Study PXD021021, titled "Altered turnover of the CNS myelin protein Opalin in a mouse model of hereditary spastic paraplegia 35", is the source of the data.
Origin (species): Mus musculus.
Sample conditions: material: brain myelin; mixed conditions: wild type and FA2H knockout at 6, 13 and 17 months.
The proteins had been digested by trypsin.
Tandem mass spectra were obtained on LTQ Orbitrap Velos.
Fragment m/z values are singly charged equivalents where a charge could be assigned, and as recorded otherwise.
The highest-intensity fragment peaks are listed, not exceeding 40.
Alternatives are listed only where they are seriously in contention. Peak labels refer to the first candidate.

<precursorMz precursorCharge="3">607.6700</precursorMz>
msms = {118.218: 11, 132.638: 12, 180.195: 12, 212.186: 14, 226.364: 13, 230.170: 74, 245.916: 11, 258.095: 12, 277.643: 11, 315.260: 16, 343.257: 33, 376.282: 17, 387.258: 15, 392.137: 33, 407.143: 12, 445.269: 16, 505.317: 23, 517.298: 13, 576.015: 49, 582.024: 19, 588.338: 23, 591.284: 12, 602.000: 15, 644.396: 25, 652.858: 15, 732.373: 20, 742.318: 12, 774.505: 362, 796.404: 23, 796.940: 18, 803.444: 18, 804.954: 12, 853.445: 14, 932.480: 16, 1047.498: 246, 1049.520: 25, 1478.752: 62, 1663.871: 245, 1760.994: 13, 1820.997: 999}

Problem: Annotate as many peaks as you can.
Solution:
y1 +K[+229.1629] 376.28
y2 +E 505.32
y4 +IR 774.51
y5++ +D 445.27
y10++ 652.86
y11 +C[+71.0371] 1478.75
b1 +[+229.1629]-L 343.26
b2 +C[+71.0371] 517.30
b3 +A 588.34
b6 +GAS 803.44
b7 +E 932.48
b8 +D 1047.50
y3-NH3 644.40
a1 315.26
parent-NH3+++ 602.00
parent 1821.00
whole tag 230.17

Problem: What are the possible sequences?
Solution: [+229.1629]-LC[+71.0371]AGASEDIREK[+229.1629]
Reliability: high, 99%

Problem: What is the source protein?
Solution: Unconventional myosin-VI (Myo6, Q64331), residues 251 to 262.

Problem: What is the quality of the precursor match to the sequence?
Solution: Calculated m/z: 607.6695; error: +0.8 ppm.